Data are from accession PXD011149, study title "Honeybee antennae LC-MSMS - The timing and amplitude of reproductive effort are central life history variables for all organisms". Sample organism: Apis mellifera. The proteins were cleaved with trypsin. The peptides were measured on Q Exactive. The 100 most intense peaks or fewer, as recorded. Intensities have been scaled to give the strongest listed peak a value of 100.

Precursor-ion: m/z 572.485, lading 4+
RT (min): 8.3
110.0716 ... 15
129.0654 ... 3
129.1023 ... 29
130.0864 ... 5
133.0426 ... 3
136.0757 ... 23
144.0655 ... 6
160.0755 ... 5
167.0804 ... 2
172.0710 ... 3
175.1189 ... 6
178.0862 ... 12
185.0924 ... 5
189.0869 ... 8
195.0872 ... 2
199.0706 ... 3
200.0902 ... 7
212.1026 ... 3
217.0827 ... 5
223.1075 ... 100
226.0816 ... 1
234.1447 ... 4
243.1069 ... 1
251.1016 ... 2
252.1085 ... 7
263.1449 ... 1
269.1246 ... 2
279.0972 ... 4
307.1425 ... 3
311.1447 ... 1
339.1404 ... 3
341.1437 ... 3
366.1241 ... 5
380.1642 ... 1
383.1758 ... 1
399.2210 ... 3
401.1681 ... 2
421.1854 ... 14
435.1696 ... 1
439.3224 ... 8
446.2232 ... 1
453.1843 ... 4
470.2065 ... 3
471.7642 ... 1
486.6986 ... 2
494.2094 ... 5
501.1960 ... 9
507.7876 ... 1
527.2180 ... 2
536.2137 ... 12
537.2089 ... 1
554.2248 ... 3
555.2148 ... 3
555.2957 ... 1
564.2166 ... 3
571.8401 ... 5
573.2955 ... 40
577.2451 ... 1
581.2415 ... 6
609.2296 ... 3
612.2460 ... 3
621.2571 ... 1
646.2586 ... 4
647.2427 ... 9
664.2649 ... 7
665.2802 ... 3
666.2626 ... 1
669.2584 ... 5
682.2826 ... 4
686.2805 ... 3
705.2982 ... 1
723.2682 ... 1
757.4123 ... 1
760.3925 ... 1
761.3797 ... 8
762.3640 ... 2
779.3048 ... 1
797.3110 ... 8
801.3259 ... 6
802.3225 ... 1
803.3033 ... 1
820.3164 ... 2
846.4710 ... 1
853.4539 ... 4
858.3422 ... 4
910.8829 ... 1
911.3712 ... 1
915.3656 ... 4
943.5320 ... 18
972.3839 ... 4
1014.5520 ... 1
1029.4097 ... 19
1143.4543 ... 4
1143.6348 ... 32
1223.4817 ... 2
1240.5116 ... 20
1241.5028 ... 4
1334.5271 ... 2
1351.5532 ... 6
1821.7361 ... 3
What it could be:
1. SYDTSGGHNQPNGGGGHQDGGC(cam)K (99%)
Theoretical neutral mass: 2285.9104 Da | Intensity explained: 57% | Bond coverage: 14 of 22 | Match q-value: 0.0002 | Protein match: Collagen alpha-1(I) chain (LOC552446, A0A7M7R8S8) | Neutral mass: 2285.911 Da
Fragment ions:
  110.07 immonium H
  129.10 y1-H2O
  130.09 y1-NH3
  133.04 immonium C(cam)
  136.08 immonium Y
  172.07 NG internal
  189.09 TS internal
  195.09 GH internal
  199.07 DT-H2O internal
  212.10 PN internal
  217.08 DT internal
  223.11 a2
  243.11 NQ internal
  251.10 b2
  252.11 HN internal
  269.12 PNG internal
  279.10 YD internal
  307.14 y2
  339.14 SGGH internal
  366.12 b3
  380.16 HNQ internal
  401.17 y7^2
  421.19 y4
  486.70 y10^2
  536.21 y5
  564.22 b11-NH3^2
  612.25 y13-NH3^2
  646.26 y6-H2O
  647.24 y6-NH3
  664.26 y6
  801.33 y7
  802.32 y7 13C
  858.34 y8
  910.88 y19^2
  915.37 y9
  972.38 y10
  1029.41 y11
  1143.45 y12
  1223.48 y13-NH3
  1240.51 y13
  1351.55 y14-NH3